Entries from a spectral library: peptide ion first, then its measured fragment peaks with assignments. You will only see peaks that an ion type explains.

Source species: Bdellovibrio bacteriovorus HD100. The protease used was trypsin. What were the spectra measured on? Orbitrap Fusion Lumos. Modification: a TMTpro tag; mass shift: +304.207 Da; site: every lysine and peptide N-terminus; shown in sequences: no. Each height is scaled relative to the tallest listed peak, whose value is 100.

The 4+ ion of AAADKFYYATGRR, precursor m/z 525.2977
136.076	43 immonium Y
175.119	39 y1
280.667	7 y5 2+
305.214	26 cleaved tag
315.180	4 int TGR
362.199	9 y6 2+
376.251	13 b1
388.240	5 y3
443.731	5 y7 2+
447.290	19 b2
472.262	10 y4-NH3
489.284	24 y4
518.326	15 b3
533.331	100 b5 2+
543.301	19 y5-NH3
560.327	33 y5
606.865	69 b6 2+
633.350	27 b4
688.396	17 b7 2+
706.362	23 y6-NH3
723.391	20 y6
733.418	6 y9 2+
1016.503	5 y8-NH3
Chance of being right: 99%

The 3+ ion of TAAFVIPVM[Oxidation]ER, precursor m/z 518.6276
292.162	10 y5-CH4SO 2+
305.214	22 cleaved tag
324.162	20 y5 2+
477.300	23 b2
548.335	96 b3
583.318	95 y5-CH4SO
647.318	68 y5
667.407	20 a4
695.404	100 b4
794.472	48 b5
Chance of being right: 95%

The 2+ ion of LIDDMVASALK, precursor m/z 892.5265
305.213	14 cleaved tag
390.302	17 a1
418.297	53 b1
451.318	41 y1
503.387	4 a2
531.381	19 b2
564.402	26 y2
635.438	17 y3
646.407	28 b3
722.471	26 y4
743.427	2 b4-H2O
761.434	100 b4
793.507	30 y5
883.520	9 parent-H2O 2+
991.542	34 b6
1023.614	16 y7
1062.578	25 b7
1131.602	7 b8-H2O
1138.640	13 y8
1149.612	14 b8
1202.634	13 b9-H2O
1220.646	9 b9
1253.667	14 y9
1333.724	11 b10
1366.760	10 y10
Chance of being right: 99%